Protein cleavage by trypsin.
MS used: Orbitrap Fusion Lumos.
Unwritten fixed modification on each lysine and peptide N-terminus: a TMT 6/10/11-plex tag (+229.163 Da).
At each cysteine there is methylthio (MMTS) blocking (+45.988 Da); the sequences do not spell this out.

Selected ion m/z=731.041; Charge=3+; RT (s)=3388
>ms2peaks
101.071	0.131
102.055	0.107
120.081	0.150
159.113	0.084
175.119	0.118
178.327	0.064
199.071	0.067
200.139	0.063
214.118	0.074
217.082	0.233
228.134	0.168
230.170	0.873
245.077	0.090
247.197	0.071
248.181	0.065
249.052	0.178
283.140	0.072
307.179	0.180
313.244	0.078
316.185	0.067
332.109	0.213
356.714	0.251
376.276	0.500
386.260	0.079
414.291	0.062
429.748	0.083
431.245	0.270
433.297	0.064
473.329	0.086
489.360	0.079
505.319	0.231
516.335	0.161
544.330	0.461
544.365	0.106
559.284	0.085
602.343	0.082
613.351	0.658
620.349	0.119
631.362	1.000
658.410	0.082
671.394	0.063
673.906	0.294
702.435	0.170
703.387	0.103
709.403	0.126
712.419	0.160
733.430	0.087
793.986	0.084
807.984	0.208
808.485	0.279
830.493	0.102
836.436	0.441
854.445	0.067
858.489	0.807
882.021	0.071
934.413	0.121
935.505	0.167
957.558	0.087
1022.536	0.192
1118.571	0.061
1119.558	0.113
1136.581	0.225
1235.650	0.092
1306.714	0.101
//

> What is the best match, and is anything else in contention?
1. GGSISVQVNSVKFDS[+79.9663]E (99%)

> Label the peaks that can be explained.
y5 = 934.413; b3 = 431.245; b4 = 544.330; b5 = 631.362; b7 = 858.489; b8 = 957.558; b12^2+ = 807.984; b15^2+ = 1022.536; y2-H3PO4 = 217.082; y3-H3PO4 = 332.109; y5-H3PO4 = 836.436; y6-H3PO4 = 935.505; y8-H3PO4 = 1136.581; y9-H3PO4 = 1235.650; b5-H2O = 613.351; b6-H2O = 712.419; a4 = 516.335; a7 = 830.493; int. VQ-CO = 200.139; int. VN = 214.118; int. VQ = 228.134; int. SVK = 544.365; int. NSVK = 658.410; Imm-Q = 101.071; Imm-E = 102.055; Imm-F = 120.081; whole tag = 230.170; b12^2+ isotope = 808.485

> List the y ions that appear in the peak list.
y5.

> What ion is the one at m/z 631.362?
m/z 631.362 is identified as b5, representing the first 5 residues (GGSIS), charge 1+.